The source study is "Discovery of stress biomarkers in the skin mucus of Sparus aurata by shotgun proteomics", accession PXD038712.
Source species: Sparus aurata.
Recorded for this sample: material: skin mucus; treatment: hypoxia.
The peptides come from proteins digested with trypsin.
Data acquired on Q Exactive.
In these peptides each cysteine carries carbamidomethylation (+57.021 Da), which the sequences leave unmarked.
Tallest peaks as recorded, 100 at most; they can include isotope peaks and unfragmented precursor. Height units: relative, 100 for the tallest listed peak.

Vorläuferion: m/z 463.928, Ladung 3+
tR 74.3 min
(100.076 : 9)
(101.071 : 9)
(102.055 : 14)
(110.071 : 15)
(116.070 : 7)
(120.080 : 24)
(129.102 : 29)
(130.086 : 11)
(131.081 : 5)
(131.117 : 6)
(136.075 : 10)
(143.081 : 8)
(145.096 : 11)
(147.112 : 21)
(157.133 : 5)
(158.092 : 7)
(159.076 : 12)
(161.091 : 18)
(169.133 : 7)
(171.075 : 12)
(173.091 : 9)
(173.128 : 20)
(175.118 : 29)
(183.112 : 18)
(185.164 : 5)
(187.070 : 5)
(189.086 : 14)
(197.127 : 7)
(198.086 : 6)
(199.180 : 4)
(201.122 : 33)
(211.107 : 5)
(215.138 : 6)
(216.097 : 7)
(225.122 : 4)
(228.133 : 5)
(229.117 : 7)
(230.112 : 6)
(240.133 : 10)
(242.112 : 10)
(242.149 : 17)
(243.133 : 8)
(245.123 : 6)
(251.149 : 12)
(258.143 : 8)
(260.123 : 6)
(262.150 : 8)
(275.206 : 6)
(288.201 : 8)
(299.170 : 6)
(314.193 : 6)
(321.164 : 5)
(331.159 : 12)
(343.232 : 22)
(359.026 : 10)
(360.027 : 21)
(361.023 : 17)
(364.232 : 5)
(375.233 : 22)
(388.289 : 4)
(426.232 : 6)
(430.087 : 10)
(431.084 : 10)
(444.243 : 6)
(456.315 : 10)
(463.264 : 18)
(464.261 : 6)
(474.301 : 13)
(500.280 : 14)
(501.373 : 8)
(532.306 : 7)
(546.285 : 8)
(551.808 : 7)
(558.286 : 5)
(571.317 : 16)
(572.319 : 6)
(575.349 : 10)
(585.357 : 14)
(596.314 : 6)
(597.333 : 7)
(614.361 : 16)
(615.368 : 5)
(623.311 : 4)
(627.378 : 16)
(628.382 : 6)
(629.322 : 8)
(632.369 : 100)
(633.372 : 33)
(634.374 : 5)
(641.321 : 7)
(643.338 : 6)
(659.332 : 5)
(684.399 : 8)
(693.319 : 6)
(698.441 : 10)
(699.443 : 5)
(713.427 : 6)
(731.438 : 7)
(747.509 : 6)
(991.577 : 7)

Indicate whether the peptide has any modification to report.
No, none to report.

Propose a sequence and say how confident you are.
1) TSAALNTVGTVISR (99%)

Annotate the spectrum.
* 175.118 = y1 +R
* 262.150 = y2 +S
* 375.233 = y3 +I
* 474.301 = y4 +V
* 575.349 = y5 +T
* 632.369 = y6 +G
* 731.438 = y7 +V
* 189.086 = b2 +TS
* 260.123 = b3 +A
* 331.159 = b4 +A
* 444.243 = b5 +L
* 558.286 = b6 +N
* 659.332 = b7 +T
* 158.092 = y1-NH3
* 245.123 = y2-NH3
* 614.361 = y6-H2O
* 713.427 = y7-H2O
* 171.075 = b2-H2O
* 242.112 = b3-H2O
* 426.232 = b5-H2O
* 641.321 = b7-H2O
* 161.091 = a2
* 230.112 = int. SAA
* 240.133 = int. TVG-H2O
* 258.143 = int. TVG
* 299.170 = int. ALN
* 615.368 = y6-H2O isotope
* 633.372 = y6 isotope
* 634.374 = y6 2nd isotope
Apparently also in the isolation window: EVIELPVK (2+, m/z 463.78): y1 147.112, b2 229.117, y3 343.232, y4 456.315, y5 585.357, y6 698.441